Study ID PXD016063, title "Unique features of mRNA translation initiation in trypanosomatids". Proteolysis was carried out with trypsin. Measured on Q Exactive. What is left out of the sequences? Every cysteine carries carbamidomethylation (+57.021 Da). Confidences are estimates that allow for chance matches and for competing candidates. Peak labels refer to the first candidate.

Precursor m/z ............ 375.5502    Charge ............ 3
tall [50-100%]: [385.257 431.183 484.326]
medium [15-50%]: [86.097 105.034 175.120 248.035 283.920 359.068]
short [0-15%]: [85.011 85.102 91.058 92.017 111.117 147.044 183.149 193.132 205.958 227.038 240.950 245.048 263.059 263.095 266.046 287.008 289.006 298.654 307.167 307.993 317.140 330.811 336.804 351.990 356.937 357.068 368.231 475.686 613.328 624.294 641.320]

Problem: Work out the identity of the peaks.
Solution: b3 at 431.18, y4 at 484.33, y3 at 385.26, Imm-L/I at 86.10, y1 at 175.12, b5 at 641.32, a5 at 613.33, y3-NH3 at 368.23, y3^2 at 193.13, b2 at 317.14, b5-NH3 at 624.29

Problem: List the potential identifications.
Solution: RCNPIVPLR
Certainty: high, 99%
Close rivals: none close

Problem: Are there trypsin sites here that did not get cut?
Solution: Number missed: 1, directly after R1.

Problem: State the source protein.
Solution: Small ribosomal subunit protein eS1B (Tc00.1047053511001.9, Q4DZ41, Trypanosoma cruzi), residues 202 to 210 (not unique: other genes encoding it, 2).

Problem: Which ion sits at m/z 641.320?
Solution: Identity of m/z 641.320: b5 - the first 5 residues (RCNPI), charge 1+.